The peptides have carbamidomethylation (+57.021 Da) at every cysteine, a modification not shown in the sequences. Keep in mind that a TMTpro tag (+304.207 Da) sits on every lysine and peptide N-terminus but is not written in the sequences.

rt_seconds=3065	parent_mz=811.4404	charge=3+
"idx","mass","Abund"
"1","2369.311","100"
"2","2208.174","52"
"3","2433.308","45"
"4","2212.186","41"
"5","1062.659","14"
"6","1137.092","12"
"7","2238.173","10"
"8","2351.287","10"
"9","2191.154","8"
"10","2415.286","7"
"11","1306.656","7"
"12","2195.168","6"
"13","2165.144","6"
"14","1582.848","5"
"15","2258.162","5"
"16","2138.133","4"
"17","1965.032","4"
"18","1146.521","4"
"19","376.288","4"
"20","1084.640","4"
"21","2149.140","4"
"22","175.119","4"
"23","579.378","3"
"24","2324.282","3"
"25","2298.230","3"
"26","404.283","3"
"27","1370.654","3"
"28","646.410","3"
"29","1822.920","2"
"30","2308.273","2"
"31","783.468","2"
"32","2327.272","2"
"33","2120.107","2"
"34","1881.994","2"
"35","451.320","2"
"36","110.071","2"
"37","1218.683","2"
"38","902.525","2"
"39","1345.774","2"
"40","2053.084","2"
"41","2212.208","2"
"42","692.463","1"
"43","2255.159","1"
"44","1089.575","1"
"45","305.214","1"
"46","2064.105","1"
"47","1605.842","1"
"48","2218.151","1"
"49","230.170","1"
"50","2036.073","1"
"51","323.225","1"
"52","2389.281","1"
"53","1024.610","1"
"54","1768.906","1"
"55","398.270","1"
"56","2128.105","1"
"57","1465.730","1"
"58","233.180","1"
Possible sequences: {"VM[+15.9949]LGETNPADSKPGTIR with a sodium ion in place of a proton (+21.982 Da) (unlocalised)": "40%"}
Observed mass: 2431.299 Da
Peak labels: y7 at 1062.66, b10-64 at 1306.66, y16-64 at 1965.03, a1 at 376.29, y1 at 175.12, b1 at 404.28, b10 at 1370.65, y15 at 1881.99, y10 at 1345.77, intact tag at 305.21, y14 at 1768.91

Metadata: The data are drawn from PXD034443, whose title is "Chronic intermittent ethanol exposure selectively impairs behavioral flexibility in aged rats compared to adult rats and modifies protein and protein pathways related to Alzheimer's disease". Species: Rattus norvegicus. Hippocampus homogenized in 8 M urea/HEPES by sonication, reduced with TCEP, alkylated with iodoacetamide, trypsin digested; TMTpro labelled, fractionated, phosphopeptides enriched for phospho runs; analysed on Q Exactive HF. Sample details: material: hippocampus; time: aged (70 weeks old at start); tmt mix: ethanol gavage and water gavage rats; fraction: 8. The peptides come from proteins digested with trypsin. Measurements were performed with Q Exactive HF as the instrument.